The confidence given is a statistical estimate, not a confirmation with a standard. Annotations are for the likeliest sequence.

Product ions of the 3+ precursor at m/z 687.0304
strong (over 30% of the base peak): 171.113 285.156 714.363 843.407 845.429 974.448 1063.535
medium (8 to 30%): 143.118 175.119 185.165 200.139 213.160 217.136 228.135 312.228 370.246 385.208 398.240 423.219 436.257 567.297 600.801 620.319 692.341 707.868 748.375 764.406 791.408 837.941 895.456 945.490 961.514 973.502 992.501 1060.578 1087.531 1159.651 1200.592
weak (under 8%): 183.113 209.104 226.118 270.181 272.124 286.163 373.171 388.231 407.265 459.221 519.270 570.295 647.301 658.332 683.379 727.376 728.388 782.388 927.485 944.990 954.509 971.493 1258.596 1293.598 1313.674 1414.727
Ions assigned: a2 (143.118); b2 (171.113); y1 (175.119); b3 (270.181); int(GVD) (272.124); b4 (385.208); y4 (388.231); y8²⁺ (423.219); y5 (519.270); y11²⁺ (600.801); y6 (620.319); y13²⁺ (707.868); y7 (748.375); y14²⁺ (764.406); y15²⁺ (837.941); y8 (845.429); y16²⁺ (895.456); y17²⁺ (944.990); y17²⁺ isotope (945.490); y18²⁺ (973.502); y9 (992.501); y10 (1063.535); y11 (1200.592); y12 (1313.674); y13 (1414.727)
Interpretation: LGVDFLTIHAFPQTMAAAR, near certain, 99%
PTMs: none; Elemental formula: C94H147N25O25S; Intensity explained: 41%; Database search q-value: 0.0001; Protein: Orotidine 5'-phosphate decarboxylase (pyrF, A0ABX6EFU1); Observed mass: 2058.069 Da

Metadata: Sample from Methylocystis hydrogenophila. Conditions of this sample: strain: SC2; material: cells. The protein sample was treated with trypsin for digestion. For these measurements the instrument was Q Exactive.